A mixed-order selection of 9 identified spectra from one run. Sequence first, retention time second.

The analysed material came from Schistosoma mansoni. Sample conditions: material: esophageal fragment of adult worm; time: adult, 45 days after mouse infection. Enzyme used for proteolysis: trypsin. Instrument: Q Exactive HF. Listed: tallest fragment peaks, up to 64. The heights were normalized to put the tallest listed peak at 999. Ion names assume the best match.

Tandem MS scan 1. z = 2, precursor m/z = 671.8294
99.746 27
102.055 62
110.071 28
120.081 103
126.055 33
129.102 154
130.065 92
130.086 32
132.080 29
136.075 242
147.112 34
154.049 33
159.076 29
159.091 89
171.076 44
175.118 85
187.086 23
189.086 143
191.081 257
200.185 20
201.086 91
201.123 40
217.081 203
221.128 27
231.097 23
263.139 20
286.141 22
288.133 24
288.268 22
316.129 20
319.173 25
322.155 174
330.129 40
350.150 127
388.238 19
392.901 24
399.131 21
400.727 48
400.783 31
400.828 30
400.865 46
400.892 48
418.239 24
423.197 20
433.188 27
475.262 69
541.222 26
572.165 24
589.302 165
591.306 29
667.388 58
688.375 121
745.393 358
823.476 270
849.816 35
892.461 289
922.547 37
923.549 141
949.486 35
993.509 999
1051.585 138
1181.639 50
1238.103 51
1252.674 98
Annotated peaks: {"175.118": "y1 +R", "319.173": "y3 +SG", "418.239": "y4 +V", "475.262": "y5 +G", "589.302": "y6 +N", "688.375": "y7 +V", "745.393": "y8 +G", "892.461": "y9 +F", "993.509": "y10 +T", "350.150": "b2 +YW", "433.188": "b3-H2O", "322.155": "a2", "423.197": "a3", "288.133": "internal-WT", "120.081": "imm. F", "136.075": "imm. Y", "159.091": "imm. W"}
Possible peptides:
1) YWTFGVNGVSGR [secure, 99%]
Likely also present: SEVDAEEAEEVGVEHLLR (3+), giving b2 217.081, y5 667.388, y7 823.476, y8 922.547, y9 1051.585
Recorded at 58.5 min

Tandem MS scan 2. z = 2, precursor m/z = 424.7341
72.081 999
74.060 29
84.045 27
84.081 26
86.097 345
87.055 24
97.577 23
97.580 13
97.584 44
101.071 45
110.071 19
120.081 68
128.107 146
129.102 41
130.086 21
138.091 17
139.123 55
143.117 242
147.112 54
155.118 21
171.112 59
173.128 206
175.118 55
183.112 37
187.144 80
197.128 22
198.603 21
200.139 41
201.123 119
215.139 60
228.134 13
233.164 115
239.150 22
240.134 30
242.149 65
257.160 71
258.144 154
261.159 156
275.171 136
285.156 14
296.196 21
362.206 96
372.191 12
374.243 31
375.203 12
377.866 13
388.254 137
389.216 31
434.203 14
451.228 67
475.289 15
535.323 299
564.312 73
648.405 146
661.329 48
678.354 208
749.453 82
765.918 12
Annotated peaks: {"175.118": "y1 +R", "451.228": "y3 +FE", "564.312": "y4 +L", "678.354": "y5 +N", "389.216": "y6++ +V", "171.112": "b2 +AV", "285.156": "b3 +N", "434.203": "y3-NH3", "661.329": "y5-NH3", "143.117": "a2", "257.160": "a3", "200.139": "internal-NL-CO", "228.134": "internal-NL", "233.164": "internal-LF-CO", "261.159": "internal-LF", "375.203": "internal-NLF", "72.081": "imm. V", "84.045": "imm. E-H2O", "86.097": "imm. L/I", "87.055": "imm. N", "120.081": "imm. F"}
Possible peptides:
1) AVNLFER [secure, 98%]
Likely also present: VTIFIQK (2+), giving y1 147.112, b2 201.123, y2 275.171, y3 388.254, y4 535.323, y5 648.405, y6 749.453
Recorded at 42.0 min

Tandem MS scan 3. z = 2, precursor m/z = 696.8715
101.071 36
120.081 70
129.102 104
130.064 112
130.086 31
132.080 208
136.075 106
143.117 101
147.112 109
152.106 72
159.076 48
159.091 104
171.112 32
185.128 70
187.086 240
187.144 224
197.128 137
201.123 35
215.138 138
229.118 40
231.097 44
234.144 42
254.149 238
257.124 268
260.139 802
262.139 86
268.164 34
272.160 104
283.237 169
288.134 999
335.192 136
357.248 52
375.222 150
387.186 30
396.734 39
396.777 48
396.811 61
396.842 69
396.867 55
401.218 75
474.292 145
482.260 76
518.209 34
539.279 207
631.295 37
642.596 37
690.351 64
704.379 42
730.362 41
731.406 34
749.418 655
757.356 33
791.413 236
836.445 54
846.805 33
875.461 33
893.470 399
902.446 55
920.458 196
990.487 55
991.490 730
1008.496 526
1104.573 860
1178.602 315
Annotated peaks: {"147.112": "y1 +K", "234.144": "y2 +S", "335.192": "y3 +T", "482.260": "y4 +F", "539.279": "y5 +G", "749.418": "y7 +PL", "836.445": "y8 +S", "893.470": "y9 +G", "1008.496": "y10 +D", "1178.602": "y12 +GL", "215.138": "b2 +LT", "272.160": "b3 +G", "129.102": "y1-H2O", "130.086": "y1-NH3", "731.406": "y7-H2O", "875.461": "y9-H2O", "990.487": "y10-H2O", "197.128": "b2-H2O", "254.149": "b3-H2O", "187.144": "a2", "143.117": "internal-GL-CO", "159.076": "internal-TG", "171.112": "internal-GL", "201.123": "internal-LD-CO", "229.118": "internal-LD", "268.164": "internal-PLG", "387.186": "internal-TGLD", "120.081": "imm. F"}
Possible peptides:
1) LTGLDGSPLGFTSK [secure, 99%]
Likely also present: TWLAESTEVLDK (2+), giving y2 262.139, b2 288.134, y3 375.222, b3 401.218, y4 474.292, y6 704.379, y7 791.413, y8 920.458, y9 991.490, y10 1104.573
Recorded at 58.3 min

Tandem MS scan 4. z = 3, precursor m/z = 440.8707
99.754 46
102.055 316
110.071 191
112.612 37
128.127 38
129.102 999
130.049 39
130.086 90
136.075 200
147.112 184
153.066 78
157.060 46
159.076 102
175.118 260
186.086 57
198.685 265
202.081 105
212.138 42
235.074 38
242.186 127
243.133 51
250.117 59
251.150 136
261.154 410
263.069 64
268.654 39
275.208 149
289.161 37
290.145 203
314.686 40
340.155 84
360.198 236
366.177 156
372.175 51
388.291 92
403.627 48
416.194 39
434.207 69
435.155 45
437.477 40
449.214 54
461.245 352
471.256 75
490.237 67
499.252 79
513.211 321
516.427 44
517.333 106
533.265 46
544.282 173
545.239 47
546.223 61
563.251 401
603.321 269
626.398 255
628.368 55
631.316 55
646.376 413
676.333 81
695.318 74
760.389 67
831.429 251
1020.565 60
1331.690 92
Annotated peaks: {"175.118": "y1 +R", "289.161": "y2 +N", "360.198": "y3 +A", "461.245": "y4 +T", "695.318": "y6 +SM(+15.99)", "251.150": "b2 +LH", "366.177": "b3 +D", "513.211": "b4 +M(+15.99)", "544.282": "y5-CH4SO", "631.316": "y6-CH4SO", "449.214": "b4-CH4SO", "110.071": "imm. H"}
Possible peptides:
1) LHDM(+15.99)LSM(+15.99)TANR [secure, 99%]
Likely also present: KM(+15.99)SAEIEELKK (3+), giving y1 147.112, y2 275.208, y3 388.291, b4 434.207, y4 517.333, b5 563.251, y5 646.376, b6 676.333
Recorded at 23.1 min

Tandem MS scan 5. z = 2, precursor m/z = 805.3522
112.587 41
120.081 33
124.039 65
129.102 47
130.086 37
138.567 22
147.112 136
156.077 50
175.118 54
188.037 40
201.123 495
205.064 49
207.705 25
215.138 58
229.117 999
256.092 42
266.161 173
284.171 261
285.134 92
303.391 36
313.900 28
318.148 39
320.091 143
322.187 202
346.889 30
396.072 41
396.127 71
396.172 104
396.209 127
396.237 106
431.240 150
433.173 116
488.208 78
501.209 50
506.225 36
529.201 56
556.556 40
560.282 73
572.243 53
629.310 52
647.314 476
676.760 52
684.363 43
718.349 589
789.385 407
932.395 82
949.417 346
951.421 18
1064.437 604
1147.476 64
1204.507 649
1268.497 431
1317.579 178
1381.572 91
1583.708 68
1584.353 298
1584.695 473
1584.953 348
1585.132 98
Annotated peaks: {"147.112": "y1 +K", "284.171": "y2 +H", "431.240": "y3 +F", "560.282": "y4 +E", "647.314": "y5 +S", "718.349": "y6 +A", "789.385": "y7 +A", "949.417": "y8 +C(+57.02)", "1064.437": "y9 +D", "1268.497": "y11 +GM(+15.99)", "1381.572": "y12 +I", "229.117": "b2 +VE", "129.102": "y1-H2O", "130.086": "y1-NH3", "266.161": "y2-H2O", "932.395": "y8-NH3", "1147.476": "y10-CH4SO", "1204.507": "y11-CH4SO", "1317.579": "y12-CH4SO", "201.123": "a2", "205.064": "internal-GM(+15.99)", "285.134": "internal-FH", "318.148": "internal-IGM(+15.99)", "320.091": "internal-GM(+15.99)D", "433.173": "internal-IGM(+15.99)D", "501.209": "internal-SEFH", "120.081": "imm. F"}
Possible peptides:
1) VEIGM(+15.99)DC(+57.02)AASEFHK [secure, 99%]
Recorded at 35.3 min

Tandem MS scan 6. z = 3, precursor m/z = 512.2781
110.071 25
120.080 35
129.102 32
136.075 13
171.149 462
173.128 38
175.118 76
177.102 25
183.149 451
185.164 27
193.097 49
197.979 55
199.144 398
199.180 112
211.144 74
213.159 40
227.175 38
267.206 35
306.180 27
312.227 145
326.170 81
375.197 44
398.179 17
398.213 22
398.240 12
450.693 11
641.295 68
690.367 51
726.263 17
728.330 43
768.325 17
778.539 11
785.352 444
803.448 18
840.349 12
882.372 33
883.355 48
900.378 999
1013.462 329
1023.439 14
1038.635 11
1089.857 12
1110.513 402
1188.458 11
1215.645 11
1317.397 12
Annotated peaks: {"175.118": "y1 +R", "375.197": "y3 +AE", "641.295": "y5 +EH", "728.330": "y6 +S", "785.352": "y7 +G", "900.378": "y8 +D", "450.693": "y8++", "1013.462": "y9 +I", "1110.513": "y10 +P", "199.144": "b2 +VV", "312.227": "b3 +L", "768.325": "y7-NH3", "882.372": "y8-H2O", "883.355": "y8-NH3", "171.149": "a2", "183.149": "internal-LP-CO", "185.164": "internal-VL-CO", "199.180": "internal-LL-CO", "211.144": "internal-LP", "213.159": "internal-VL", "227.175": "internal-LL", "326.170": "internal-PID", "110.071": "imm. H"}
Possible peptides:
1) VVLLPIDGSEHAER [secure, 99%]
Recorded at 46.0 min

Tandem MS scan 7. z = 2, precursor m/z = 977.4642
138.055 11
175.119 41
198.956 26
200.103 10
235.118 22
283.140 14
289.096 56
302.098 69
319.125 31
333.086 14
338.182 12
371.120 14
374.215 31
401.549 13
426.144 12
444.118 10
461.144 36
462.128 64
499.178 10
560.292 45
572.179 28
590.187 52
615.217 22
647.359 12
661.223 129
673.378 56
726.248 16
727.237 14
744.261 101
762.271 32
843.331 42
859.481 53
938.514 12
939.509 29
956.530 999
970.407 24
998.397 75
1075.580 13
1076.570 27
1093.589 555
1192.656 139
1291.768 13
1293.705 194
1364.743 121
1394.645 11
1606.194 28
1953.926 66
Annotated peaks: {"175.119": "y1 +R", "374.215": "y3 +AQ", "560.292": "y4 +W", "673.378": "y5 +L", "859.481": "y7 +SV", "956.530": "y8 +P", "1093.589": "y9 +H", "1192.656": "y10 +V", "1293.705": "y11 +T", "647.359": "y11++", "1364.743": "y12 +A", "302.098": "b3 +(+42.01)-SGD", "462.128": "b4 +C(+57.02)", "590.187": "b5 +Q", "661.223": "b6 +A", "762.271": "b7 +T", "998.397": "b9 +VH", "1394.645": "b13", "938.514": "y8-H2O", "939.509": "y8-NH3", "1075.580": "y9-H2O", "1076.570": "y9-NH3", "444.118": "b4-H2O", "572.179": "b5-H2O", "744.261": "b7-H2O", "843.331": "b8-H2O", "970.407": "a9", "1953.926": "parent", "200.103": "internal-QA", "235.118": "internal-HP", "289.096": "internal-C(+57.02)Q", "333.086": "internal-GDC(+57.02)", "338.182": "internal-TVH", "461.144": "internal-GDC(+57.02)Q"}
Possible peptides:
1) (+42.01)-SGDC(+57.02)QATVHPSVLWAQR [secure, 99%]
Recorded at 54.2 min

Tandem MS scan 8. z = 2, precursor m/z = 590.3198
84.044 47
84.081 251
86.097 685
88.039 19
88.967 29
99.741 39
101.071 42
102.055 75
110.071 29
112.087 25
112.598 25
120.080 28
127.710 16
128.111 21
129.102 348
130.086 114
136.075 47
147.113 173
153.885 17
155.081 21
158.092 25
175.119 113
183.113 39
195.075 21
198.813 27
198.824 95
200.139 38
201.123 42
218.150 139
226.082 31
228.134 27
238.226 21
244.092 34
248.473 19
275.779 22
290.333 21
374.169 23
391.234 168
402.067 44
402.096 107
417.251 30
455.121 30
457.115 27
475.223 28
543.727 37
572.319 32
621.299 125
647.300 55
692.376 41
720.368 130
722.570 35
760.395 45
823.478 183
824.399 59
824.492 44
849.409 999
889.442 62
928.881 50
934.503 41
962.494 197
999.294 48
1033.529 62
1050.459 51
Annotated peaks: {"147.113": "y1 +K", "218.150": "y2 +A", "621.299": "b5", "720.368": "b6 +V", "849.409": "b7 +E", "962.494": "b8 +I", "1033.529": "b9 +A", "129.102": "y1-H2O", "130.086": "y1-NH3", "200.139": "y2-H2O", "201.123": "y2-NH3", "692.376": "a6", "934.503": "a8", "84.044": "imm. E-H2O", "84.081": "imm. K-NH3", "86.097": "imm. L/I", "88.039": "imm. D", "102.055": "imm. E", "112.087": "imm. R-NH3", "136.075": "imm. Y"}
Possible peptides:
1) SRDVYVEIAK [secure, 98%]
Recorded at 32.6 min

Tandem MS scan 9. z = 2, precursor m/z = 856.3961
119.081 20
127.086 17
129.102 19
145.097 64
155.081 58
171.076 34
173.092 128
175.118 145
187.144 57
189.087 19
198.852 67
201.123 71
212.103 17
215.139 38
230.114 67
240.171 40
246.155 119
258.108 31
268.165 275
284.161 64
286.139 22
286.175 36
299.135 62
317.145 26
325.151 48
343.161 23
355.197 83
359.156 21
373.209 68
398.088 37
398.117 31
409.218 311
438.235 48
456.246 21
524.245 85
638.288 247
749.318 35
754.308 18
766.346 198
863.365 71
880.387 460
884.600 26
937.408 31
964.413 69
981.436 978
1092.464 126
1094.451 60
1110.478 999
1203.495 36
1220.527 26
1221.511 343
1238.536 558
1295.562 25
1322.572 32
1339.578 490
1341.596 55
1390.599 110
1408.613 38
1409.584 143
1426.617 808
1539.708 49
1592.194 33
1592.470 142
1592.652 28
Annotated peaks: {"175.118": "y1 +R", "246.155": "y2 +A", "409.218": "y3 +Y", "524.245": "y4 +D", "638.288": "y5 +N", "766.346": "y6 +Q", "880.387": "y7 +N", "981.436": "y8 +T", "1110.478": "y9 +E", "1238.536": "y10 +Q", "1339.578": "y11 +T", "1426.617": "y12 +S", "1539.708": "y13 +I", "173.092": "b2 +AT", "286.175": "b3 +I", "373.209": "b4 +S", "749.318": "y6-NH3", "863.365": "y7-NH3", "964.413": "y8-NH3", "1092.464": "y9-H2O", "1220.527": "y10-H2O", "1221.511": "y10-NH3", "1408.613": "y12-H2O", "1409.584": "y12-NH3", "155.081": "b2-H2O", "268.165": "b3-H2O", "355.197": "b4-H2O", "456.246": "b5-H2O", "145.097": "a2", "171.076": "internal-ST-H2O", "187.144": "internal-TI-CO", "189.087": "internal-ST", "201.123": "internal-IS", "212.103": "internal-TQ-H2O", "215.139": "internal-TI", "230.114": "internal-TQ", "258.108": "internal-QE", "299.135": "internal-STQ-H2O", "317.145": "internal-STQ", "359.156": "internal-TQE"}
Possible peptides:
1) ATISTQETNQNDYAR [secure, 99%]
Recorded at 29.3 min